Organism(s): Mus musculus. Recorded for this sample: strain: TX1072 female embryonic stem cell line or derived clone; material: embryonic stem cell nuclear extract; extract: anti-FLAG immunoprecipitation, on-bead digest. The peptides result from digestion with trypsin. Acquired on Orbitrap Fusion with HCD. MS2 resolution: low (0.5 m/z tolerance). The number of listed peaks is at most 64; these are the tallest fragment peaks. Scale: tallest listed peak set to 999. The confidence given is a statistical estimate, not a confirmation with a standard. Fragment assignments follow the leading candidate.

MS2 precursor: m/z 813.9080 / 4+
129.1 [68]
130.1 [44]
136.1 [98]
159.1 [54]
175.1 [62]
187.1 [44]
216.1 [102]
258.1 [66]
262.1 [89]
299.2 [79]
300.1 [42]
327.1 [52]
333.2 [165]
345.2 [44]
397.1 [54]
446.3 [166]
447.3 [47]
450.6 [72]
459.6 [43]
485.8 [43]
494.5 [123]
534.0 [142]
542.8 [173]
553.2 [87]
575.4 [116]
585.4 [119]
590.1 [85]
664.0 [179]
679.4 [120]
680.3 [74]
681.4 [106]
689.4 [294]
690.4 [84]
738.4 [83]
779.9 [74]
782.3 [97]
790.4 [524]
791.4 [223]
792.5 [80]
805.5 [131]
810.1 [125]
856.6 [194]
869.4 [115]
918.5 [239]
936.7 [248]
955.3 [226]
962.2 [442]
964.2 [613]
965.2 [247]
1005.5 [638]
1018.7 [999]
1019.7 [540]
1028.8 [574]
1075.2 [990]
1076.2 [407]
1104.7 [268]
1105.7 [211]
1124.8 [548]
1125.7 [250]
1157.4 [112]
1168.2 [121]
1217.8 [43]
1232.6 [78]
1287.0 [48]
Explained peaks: 175.1 y1; 262.1 y2; 333.2 y3; 446.3 y4; 575.4 y5; 689.4 y6; 345.2 y6 2+; 790.4 y7; 918.5 y8; 1005.5 y9; 1104.7 y10; 1217.8 y11; 964.2 y18 2+; 1028.8 y19 2+; 1157.4 y22 2+; 1287.0 y25 2+; 159.1 b2; 553.2 b5; 681.4 b6; 738.4 b7; 869.4 b8; 542.8 b11 2+; 664.0 b13 2+; 856.6 b17 2+; 962.2 b19 2+; 1018.7 b20 2+; 679.4 b20 3+; 1075.2 b21 2+; 1124.8 b22 2+; 1168.2 b23 2+; 936.7 b27 3+; 447.3 y4 M+1; 690.4 y6 M+1; 791.4 y7 M+1; 1105.7 y10 M+1
Hits: {"SAQEHQGMASGLEGTARPNILVSQTNELASR": 0.99}
Calculated mass: 3251.5953 Da
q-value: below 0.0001
From protein: Transcription factor 20 (Tcf20, Q9EPQ8)
Order not shown by the fragments: S1-A2, Q3-H5, S10-G11, G14-R17, P18-N19